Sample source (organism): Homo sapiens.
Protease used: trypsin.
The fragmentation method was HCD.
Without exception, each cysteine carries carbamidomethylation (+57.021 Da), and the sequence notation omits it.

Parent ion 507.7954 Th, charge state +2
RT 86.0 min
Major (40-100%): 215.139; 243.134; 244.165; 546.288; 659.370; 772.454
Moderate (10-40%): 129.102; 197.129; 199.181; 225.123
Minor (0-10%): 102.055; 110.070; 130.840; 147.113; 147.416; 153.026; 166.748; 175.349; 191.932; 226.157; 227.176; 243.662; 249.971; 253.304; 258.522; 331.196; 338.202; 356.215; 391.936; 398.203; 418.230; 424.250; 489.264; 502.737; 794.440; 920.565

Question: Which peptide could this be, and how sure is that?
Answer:
1. ELLLGASSPK (99%)

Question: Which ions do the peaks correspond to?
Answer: 147.113 y1, 244.165 y2, 331.196 y3, 418.230 y4, 489.264 y5, 546.288 y6, 659.370 y7, 772.454 y8, 243.134 b2, 356.215 b3, 129.102 y1-H2O, 226.157 y2-H2O, 225.123 b2-H2O, 102.055 a1, 215.139 a2, 199.181 internal-LL-CO, 227.176 internal-LL